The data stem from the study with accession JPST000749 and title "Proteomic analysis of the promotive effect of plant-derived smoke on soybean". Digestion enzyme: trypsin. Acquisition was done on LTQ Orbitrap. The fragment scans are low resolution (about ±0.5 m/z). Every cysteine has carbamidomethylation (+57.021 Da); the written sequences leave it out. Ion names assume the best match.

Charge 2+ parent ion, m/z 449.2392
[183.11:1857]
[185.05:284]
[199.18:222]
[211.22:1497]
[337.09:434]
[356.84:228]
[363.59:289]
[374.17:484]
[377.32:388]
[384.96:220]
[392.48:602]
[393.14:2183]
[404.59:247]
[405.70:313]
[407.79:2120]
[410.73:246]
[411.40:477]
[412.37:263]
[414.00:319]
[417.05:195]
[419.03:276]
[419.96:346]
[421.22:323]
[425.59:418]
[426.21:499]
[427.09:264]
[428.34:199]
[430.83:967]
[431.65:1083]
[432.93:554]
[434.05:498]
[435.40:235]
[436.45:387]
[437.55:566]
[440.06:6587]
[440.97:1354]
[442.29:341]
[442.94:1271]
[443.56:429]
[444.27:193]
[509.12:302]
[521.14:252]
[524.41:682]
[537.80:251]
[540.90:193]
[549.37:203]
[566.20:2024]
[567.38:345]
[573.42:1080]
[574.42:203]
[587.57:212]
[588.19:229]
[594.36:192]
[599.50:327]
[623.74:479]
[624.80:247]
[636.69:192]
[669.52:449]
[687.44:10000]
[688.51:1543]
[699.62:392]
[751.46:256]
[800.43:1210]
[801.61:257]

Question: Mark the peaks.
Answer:
377.32: y3
524.41: y4
687.44: y5
800.43: y6
211.22: b2
374.17: b3
751.46: b6
183.11: a2
440.06: precursor-H2O++
688.51: y5 13C
801.61: y6 13C

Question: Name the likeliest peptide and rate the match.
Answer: PLYFTEK
Chance of being right: 0.95